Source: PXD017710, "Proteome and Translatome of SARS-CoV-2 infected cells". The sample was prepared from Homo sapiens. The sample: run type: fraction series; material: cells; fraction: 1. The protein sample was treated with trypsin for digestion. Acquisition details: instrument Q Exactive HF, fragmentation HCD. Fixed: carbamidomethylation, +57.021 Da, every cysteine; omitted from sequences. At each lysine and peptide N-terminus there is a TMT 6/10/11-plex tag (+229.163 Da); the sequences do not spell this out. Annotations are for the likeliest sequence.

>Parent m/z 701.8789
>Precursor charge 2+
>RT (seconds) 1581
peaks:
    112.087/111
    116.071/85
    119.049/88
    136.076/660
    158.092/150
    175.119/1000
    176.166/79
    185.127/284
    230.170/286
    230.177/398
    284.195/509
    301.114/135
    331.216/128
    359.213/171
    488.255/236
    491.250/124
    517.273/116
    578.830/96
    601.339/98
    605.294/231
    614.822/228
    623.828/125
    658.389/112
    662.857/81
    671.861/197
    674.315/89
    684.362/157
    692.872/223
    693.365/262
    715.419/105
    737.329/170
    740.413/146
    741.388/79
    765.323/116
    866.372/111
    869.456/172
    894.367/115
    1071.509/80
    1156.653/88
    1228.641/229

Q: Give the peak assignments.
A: [(175.119, "y1"), (517.273, "y4"), (359.213, "b1"), (488.255, "b2"), (601.339, "b3"), (1228.641, "b8"), (614.822, "b8^2+"), (158.092, "y1-NH3"), (740.413, "b4-NH3"), (869.456, "b5-NH3"), (331.216, "a1"), (692.872, "precursor-H2O^2+"), (693.365, "precursor-NH3^2+"), (112.087, "immonium R-NH3"), (230.170, "tag ion")]

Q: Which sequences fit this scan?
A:
1. EELRELNDR	confident

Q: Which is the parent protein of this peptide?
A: Lamin-B1 (LMNB1, P20700), residues 34 to 42; it is shared, with other genes numbering 1.